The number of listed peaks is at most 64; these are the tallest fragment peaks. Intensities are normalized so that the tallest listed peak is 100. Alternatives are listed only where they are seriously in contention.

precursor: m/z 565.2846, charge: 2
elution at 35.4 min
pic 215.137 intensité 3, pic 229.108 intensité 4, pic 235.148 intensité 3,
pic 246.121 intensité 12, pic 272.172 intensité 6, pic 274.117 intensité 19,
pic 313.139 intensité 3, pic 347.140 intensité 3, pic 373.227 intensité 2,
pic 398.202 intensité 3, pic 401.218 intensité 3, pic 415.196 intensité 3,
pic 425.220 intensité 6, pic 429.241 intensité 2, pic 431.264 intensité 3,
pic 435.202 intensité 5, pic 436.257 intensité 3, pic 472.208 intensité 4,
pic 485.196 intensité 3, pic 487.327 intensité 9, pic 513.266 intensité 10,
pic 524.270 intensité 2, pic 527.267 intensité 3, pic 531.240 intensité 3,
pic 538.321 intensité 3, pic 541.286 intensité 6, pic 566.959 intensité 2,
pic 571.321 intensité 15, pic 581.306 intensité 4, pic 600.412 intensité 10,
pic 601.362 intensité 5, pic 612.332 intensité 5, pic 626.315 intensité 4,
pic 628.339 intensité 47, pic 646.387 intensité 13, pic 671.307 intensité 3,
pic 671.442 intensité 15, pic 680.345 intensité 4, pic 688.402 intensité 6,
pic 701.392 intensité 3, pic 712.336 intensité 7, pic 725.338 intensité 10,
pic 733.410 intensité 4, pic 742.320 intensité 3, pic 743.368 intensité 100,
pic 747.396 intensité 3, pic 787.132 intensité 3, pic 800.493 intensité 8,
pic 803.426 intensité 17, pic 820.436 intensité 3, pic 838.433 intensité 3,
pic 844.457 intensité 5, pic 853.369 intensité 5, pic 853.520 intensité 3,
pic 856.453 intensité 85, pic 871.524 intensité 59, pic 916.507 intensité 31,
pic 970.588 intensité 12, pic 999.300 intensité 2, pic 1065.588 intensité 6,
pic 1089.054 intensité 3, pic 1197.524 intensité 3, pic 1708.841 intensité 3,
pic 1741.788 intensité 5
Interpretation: SWIDGGLEPR (confident)
Elemental formula: C50H76N14O16; Monoisotopic mass: 1128.5564 Da; Precursor error: -1.5 ppm; Bond coverage: 6 of 9; Protein's organism: Flavobacterium johnsoniae; Stretches of unproven order: S1-W2, G6-L7, P9-R10
What each peak is:
| m/z | ion |
|---|---|
| 246.12 | a2 |
| 272.17 | y2 |
| 274.12 | b2 |
| 401.22 | y3 |
| 415.20 | WID internal |
| 571.32 | y5 |
| 628.34 | y6 |
| 743.37 | y7 |
| 856.45 | y8 |
Probably co-isolated: TILDSGIGGGLK [z=2] - b2 215.14, y5 431.26, y8 688.40, y9 803.43, y10 916.51

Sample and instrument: Sample species: Flavobacterium johnsoniae. enzyme=trypsin. Spectrometer: timsTOF Pro.